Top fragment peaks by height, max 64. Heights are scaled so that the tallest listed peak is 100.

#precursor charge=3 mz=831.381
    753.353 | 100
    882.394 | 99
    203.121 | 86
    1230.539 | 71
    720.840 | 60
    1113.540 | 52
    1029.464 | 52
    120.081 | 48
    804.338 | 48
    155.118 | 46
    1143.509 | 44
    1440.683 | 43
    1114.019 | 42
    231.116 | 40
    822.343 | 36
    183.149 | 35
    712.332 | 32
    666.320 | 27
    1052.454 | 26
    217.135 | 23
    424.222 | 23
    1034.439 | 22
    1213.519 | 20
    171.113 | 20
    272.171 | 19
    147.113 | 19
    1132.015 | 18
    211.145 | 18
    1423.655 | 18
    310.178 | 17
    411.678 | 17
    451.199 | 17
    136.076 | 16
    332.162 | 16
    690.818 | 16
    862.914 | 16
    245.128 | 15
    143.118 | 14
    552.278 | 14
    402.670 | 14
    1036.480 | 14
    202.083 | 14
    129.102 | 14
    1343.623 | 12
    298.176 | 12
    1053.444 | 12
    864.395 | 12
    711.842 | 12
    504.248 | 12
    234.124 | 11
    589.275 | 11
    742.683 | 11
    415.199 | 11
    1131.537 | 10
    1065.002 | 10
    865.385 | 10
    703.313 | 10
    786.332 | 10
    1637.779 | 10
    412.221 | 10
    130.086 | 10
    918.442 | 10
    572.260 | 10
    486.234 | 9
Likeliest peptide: VMPFSTAC[Carbamidomethyl]GTPLSNFESNQNYK [99%]
PTMs: carbamidomethylation on C8
Chemical formula: C108H162N28O36S2
Theoretical neutral mass: 2491.1148 Da
Protein's organism: Mus musculus
Identified fragments: {"y6": 753.353, "y7": 882.394, "a2": 203.121, "y10": 1230.539, "y12++": 720.840, "y8": 1029.464, "immonium F": 120.081, "y9": 1143.509, "y12": 1440.683, "b2": 231.116, "PL-CO internal": 183.149, "y12-NH3++": 712.332, "y5": 666.320, "b10": 1052.454, "PF-CO internal": 217.135, "y3": 424.222, "b10-H2O": 1034.439, "y10-NH3": 1213.519, "y1": 147.113, "PL internal": 211.145, "y12-NH3": 1423.655, "y2": 310.178, "immonium Y": 136.076, "PFS internal": 332.162, "PF internal": 245.128, "y4": 552.278, "SN internal": 202.083, "y1-H2O": 129.102, "y11": 1343.623, "PLS internal": 298.176, "y12-H2O++": 711.842, "PFSTA internal": 504.248, "PLSN internal": 412.221, "y1-NH3": 130.086, "y9++": 572.260}

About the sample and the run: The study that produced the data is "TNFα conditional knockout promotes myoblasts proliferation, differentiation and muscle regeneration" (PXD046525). The analysed material came from Mus musculus. Sample conditions: material: primary myoblasts; genotype: floxed control (Tnf flox); time: 2 days differentiation; extract: cytoplasmic protein fraction. Digest: trypsin. For these measurements the instrument was Orbitrap Exploris 480 and fragmentation was done by HCD.